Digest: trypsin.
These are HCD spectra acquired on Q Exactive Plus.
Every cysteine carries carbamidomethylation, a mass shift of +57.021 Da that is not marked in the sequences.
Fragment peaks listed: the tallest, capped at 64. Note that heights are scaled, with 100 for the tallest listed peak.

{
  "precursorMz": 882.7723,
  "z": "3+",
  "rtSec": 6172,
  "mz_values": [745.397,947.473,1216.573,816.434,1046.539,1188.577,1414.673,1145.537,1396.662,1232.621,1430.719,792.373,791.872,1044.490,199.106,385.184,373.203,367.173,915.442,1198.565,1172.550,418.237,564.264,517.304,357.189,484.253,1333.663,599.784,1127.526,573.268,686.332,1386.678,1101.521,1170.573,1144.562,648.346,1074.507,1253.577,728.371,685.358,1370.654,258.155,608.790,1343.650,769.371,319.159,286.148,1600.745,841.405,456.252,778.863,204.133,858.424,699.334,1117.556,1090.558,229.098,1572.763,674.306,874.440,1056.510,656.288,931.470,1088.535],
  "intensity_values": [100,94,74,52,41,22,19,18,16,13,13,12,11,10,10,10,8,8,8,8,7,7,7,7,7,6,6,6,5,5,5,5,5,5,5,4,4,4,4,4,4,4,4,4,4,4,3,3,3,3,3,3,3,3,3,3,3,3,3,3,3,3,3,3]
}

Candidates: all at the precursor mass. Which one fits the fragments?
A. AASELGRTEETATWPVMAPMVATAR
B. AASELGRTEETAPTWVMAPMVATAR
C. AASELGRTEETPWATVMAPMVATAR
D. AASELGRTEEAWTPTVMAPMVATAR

B

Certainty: high, 99%
Fragment assignments: 199.106 (PT internal), 229.098 (PM internal), 258.155 (RT internal), 367.173 (PTW-H2O internal), 373.203 (y7^2), 385.184 (PTW internal), 418.237 (y4), 456.252 (ELGR internal), 484.253 (PTWV internal), 517.304 (y5), 564.264 (b11-H2O^2), 573.268 (b11^2), 599.784 (b12-H2O^2), 608.790 (b12^2), 648.346 (y6), 685.358 (b7), 686.332 (PTWVMA internal), 728.371 (y7-NH3), 745.397 (y7), 769.371 (b8-NH3), 791.872 (b15-H2O^2), 792.373 (b15-NH3^2), 816.434 (y8), 841.405 (b16-H2O^2), 915.442 (b9), 947.473 (y9), 1044.490 (b10), 1046.539 (y10), 1127.526 (b11-H2O), 1145.537 (b11), 1188.577 (a12), 1198.565 (b12-H2O), 1216.573 (b12), 1232.621 (y11), 1333.663 (y12), 1386.678 (a14), 1396.662 (b14-H2O), 1414.673 (b14), 1430.719 (y13), 1572.763 (a15), 1600.745 (b15)